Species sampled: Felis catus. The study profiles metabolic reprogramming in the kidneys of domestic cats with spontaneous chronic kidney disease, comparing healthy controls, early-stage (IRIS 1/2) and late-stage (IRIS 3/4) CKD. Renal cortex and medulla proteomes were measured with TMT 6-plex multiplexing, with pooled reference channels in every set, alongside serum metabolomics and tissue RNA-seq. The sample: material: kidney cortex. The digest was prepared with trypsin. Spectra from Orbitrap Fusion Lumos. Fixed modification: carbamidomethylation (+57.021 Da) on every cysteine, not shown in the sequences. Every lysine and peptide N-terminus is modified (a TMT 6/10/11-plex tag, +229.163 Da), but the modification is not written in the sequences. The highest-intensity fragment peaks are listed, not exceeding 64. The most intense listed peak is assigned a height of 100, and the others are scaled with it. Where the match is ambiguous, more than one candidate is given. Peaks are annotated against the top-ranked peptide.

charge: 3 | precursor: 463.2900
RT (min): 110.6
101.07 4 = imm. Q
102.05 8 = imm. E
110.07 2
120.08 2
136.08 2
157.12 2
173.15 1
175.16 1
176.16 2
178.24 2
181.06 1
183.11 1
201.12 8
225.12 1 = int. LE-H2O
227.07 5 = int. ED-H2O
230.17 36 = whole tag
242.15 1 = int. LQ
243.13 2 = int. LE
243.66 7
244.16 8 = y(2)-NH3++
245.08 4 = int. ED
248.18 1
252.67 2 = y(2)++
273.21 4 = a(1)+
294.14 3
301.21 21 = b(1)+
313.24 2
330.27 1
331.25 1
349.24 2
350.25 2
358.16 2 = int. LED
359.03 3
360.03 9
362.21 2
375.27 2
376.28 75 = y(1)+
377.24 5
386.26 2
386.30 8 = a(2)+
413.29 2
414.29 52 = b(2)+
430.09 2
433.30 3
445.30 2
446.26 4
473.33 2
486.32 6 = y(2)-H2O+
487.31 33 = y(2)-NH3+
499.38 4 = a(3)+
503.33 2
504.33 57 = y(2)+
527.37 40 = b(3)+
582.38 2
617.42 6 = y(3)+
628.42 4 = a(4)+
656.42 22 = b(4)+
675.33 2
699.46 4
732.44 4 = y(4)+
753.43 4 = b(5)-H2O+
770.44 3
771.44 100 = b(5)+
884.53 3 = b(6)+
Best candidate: AILEDLQK (prob. 0.99)
Theoretical neutral mass: 1386.8488 Da | Precursor mass error: -0.5 ppm | Bonds covered: 7 of 7 | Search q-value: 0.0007 | Protein: Long-chain-fatty-acid--CoA ligase (ACSL5, A0ABI7W132) | Organism: Felis catus | Measured neutral mass: 1386.848 Da | Residues whose order the peaks leave open: none